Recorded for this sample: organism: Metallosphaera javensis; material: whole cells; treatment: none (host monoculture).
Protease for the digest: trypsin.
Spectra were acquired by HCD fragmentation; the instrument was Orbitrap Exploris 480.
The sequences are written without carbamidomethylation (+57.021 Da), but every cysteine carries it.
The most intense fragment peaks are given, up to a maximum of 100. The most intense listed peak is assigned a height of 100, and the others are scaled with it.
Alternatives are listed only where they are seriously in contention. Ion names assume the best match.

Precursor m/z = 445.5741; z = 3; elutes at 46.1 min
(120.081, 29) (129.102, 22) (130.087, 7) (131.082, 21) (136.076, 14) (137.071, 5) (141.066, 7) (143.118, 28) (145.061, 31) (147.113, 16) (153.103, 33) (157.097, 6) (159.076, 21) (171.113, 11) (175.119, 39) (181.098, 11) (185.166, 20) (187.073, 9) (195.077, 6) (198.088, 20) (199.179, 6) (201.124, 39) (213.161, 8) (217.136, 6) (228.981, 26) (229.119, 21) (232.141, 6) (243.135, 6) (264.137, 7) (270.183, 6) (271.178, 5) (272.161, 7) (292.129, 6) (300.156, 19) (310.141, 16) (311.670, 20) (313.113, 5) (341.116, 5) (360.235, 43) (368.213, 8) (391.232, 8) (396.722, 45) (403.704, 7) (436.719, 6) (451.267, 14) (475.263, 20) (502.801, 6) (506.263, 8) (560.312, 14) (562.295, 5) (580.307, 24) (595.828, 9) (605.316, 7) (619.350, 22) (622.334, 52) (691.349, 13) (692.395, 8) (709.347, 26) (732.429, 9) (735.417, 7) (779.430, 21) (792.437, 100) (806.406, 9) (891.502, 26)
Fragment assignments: 120.081 [imm F], 129.102 [internal VG-CO], 131.082 [internal SA-CO], 141.066 [internal SA-H2O], 143.118 [internal GI-CO], 145.061 [b2], 157.097 [internal VG], 159.076 [internal SA], 171.113 [internal GI], 175.119 [y1], 185.166 [internal LV-CO], 187.073 [internal AD], 198.088 [b3-H2O], 201.124 [internal DL-CO], 213.161 [internal LV], 229.119 [internal DL], 232.141 [y2], 270.183 [internal LVG], 300.156 [internal ADL], 311.670 [y5²⁺], 313.113 [b4-H2O], 360.235 [y3], 368.213 [y6²⁺], 396.722 [y7²⁺], 475.263 [y4], 502.801 [y9²⁺], 560.312 [y10²⁺], 595.828 [y11²⁺], 622.334 [y5], 735.417 [y6], 792.437 [y7], 891.502 [y8]
Candidate sequences: {"GSADLVGIFDKGR": "very high, 99%"}
Chemical formula: C58H95N17O19; Theoretical neutral mass: 1333.6990 Da; Precursor mass error: +1.1 ppm; Intensity explained: 66%; Backbone bonds with an ion: 11 of 12; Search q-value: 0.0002; Order not fixed by the main ion series: G1-S2